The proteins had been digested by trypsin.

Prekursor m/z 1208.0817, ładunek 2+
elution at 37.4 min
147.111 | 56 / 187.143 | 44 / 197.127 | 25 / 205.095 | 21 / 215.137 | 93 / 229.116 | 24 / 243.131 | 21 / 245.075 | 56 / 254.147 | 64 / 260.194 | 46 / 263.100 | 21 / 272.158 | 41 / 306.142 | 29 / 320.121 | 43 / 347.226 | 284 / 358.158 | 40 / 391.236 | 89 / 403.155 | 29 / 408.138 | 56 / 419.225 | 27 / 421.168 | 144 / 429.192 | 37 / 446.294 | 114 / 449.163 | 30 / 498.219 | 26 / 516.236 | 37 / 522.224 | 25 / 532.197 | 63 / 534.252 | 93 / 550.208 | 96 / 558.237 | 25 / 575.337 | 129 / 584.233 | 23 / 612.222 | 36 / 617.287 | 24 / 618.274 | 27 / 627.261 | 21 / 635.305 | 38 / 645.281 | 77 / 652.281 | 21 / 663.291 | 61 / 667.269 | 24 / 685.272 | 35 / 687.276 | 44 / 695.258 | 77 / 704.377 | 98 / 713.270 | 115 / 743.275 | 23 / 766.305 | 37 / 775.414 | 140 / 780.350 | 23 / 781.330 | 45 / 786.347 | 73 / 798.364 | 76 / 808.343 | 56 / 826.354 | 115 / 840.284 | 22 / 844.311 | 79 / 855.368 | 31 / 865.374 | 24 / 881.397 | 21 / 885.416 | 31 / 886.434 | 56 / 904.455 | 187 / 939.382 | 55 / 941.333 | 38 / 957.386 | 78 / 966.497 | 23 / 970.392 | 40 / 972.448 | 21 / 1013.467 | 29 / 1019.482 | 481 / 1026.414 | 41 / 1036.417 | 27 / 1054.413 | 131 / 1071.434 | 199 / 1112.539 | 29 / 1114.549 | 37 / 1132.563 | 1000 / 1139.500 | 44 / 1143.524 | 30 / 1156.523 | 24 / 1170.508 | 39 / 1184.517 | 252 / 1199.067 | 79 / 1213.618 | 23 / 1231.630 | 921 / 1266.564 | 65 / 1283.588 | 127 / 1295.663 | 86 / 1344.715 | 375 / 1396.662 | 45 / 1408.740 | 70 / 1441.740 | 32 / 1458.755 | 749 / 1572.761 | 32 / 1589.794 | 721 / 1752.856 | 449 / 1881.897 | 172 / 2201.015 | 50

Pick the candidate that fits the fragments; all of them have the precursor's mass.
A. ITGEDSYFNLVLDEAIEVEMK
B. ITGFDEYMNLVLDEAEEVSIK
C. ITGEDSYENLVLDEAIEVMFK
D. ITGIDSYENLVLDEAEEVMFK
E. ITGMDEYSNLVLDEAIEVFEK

ITGFDEYMNLVLDEAEEVSIK, option B. b and y ion matches: 6 for A, 28 for B, 6 for C, 4 for D and 4 for E.

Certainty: 99%
Explained peaks: [(147.11, "y1"), (187.14, "a2"), (197.13, "b2-H2O"), (205.10, "int(GF)"), (215.14, "b2"), (229.12, "int(LD)"), (245.08, "int(DE)"), (254.15, "b3-H2O"), (260.19, "y2"), (263.10, "int(FD)"), (272.16, "b3"), (306.14, "int(TGF)"), (320.12, "int(GFD)"), (347.23, "y3"), (358.16, "int(LDE)"), (408.14, "int(DEY)"), (419.23, "b4"), (421.17, "int(TGFD)"), (429.19, "int(LDEA)"), (446.29, "y4"), (449.16, "int(GFDE)"), (516.24, "b5-H2O"), (534.25, "b5"), (575.34, "y5"), (645.28, "b6-H2O"), (663.29, "b6"), (704.38, "y6"), (775.41, "y7"), (798.36, "a7"), (808.34, "b7-H2O"), (826.35, "b7"), (904.46, "y8"), (939.38, "b8-H2O"), (957.39, "b8"), (1019.48, "y9"), (1054.41, "b9-NH3"), (1071.43, "b9"), (1114.55, "y10-H2O"), (1132.56, "y10"), (1156.52, "a10"), (1184.52, "b10"), (1199.07, "p-H2O++"), (1213.62, "y11-H2O"), (1231.63, "y11"), (1266.56, "b11-NH3"), (1283.59, "b11"), (1344.72, "y12"), (1396.66, "b12"), (1441.74, "y13-NH3"), (1458.76, "y13"), (1572.76, "y14-NH3"), (1589.79, "y14"), (1752.86, "y15"), (1881.90, "y16"), (2201.02, "y19")]